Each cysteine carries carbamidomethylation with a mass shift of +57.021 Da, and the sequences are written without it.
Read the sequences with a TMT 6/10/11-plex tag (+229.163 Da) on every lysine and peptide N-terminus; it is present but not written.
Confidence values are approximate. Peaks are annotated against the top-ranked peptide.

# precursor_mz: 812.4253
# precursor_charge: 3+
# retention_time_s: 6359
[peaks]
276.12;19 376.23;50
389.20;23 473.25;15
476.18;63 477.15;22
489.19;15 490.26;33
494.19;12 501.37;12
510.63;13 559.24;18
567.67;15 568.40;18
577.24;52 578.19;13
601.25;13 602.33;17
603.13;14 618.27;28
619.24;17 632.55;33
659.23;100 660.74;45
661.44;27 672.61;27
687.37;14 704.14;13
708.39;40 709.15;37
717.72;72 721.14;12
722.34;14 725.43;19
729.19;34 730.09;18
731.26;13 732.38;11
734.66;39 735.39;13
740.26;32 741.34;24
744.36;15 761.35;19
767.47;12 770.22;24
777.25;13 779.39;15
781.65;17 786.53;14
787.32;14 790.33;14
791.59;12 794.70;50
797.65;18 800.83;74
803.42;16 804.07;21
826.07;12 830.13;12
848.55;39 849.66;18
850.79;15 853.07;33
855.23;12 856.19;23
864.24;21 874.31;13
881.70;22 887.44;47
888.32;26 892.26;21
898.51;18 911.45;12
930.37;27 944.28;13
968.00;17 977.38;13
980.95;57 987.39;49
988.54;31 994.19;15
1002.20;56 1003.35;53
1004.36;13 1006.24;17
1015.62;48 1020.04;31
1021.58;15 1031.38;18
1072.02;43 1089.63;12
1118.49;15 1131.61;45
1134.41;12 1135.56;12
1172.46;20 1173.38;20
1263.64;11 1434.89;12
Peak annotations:
- y2, 276.12
- y3, 389.20
- y4, 476.18
- y5, 577.24
- y6, 740.26
- y7, 887.44
- y8, 1002.20
- y10, 1172.46
- y13^2, 781.65
- b3, 559.24
- b5, 787.32
- b6, 874.31
- b7, 987.39
- b9, 1263.64
- b9^2, 632.55
- b10^2, 660.74
- b11^2, 717.72
- b13^2, 848.55
- b15^2, 980.95
- b11-H2O^2, 708.39
- y4+i, 477.15
- y5+i, 578.19
- y7+i, 888.32
- b7+i, 988.54
Possible sequences:
#1 SLEIDSLFEGIDFYTSITR (confident)
Molecular formula: C108[13C]4H172N23[15N]O36; Theoretical neutral mass: 2434.2471 Da; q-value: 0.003; From protein: Heat shock 70 kDa protein 1A (HSPA1A, P0DMV8); Residues: 281-299; Precursor neutral mass: 2434.254 Da; Stretches of unproven order: S1-E3, I4-D5, F8-E9, T18-R19

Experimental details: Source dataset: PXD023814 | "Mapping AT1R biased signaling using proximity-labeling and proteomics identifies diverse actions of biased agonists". The sample was sourced from Homo sapiens. Sample details: material: cells (streptavidin-enriched proximity-labeled proteins); genotype: doxycycline-inducible AT1R-APEX overexpression; extract: biotin-streptavidin enrichment; method: TMT multiplexed labeling, Orbitrap. Enzyme used for proteolysis: trypsin. Dissociation method: CID. Expect fragment mass errors of up to 0.5 m/z.